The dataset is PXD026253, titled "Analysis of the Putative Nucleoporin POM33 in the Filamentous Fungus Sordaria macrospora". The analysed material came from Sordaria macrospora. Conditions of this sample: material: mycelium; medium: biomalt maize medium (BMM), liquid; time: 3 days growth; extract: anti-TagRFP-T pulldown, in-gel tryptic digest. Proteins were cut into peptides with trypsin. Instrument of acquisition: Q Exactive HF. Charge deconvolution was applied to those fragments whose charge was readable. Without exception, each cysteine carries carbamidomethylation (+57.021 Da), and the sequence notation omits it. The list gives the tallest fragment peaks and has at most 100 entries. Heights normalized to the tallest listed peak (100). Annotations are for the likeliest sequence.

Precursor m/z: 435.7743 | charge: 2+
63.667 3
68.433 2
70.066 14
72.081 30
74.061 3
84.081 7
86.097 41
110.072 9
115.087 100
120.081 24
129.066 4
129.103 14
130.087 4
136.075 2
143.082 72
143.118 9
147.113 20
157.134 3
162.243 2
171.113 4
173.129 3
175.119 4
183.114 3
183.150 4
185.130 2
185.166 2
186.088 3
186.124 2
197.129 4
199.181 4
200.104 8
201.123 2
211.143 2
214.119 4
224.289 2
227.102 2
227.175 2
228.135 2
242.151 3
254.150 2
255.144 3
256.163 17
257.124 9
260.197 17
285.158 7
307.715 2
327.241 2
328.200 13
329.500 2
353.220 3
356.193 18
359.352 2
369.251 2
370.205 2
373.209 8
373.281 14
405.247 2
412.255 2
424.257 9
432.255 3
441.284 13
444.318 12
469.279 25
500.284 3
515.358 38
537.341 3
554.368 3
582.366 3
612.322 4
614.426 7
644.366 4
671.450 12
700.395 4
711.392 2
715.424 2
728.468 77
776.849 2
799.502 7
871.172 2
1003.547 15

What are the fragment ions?
115.09 → a2
728.47 → y8
143.08 → b2
86.10 → immonium L/I
515.36 → y5
72.08 → immonium V
147.11 → y1
356.19 → b5
260.20 → y2
129.10 → y1-H2O
373.28 → y3
328.20 → a5
671.45 → y7
444.32 → y4
257.12 → b4
143.12 → int. VA-CO
200.10 → b3
285.16 → int. AGGV
799.50 → y9
84.08 → immonium K-NH3
614.43 → y6
199.18 → int. LL-CO
129.07 → int. AG
171.11 → int. VA
214.12 → int. GGV
130.09 → y1-NH3
186.09 → int. AGG
157.13 → int. AL-CO
242.15 → int. VAA
307.72 → y6^2+
227.18 → int. LL
228.14 → int. GVA
369.25 → int. AALL
185.13 → int. AL

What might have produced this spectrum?
AAGGVAALLK
Match probability: 0.99
Not ruled out: -

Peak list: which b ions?
b2, b3, b4 and b5.

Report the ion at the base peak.
m/z 115.087 = a2; the first 2 residues (AA), charge 1+, minus CO.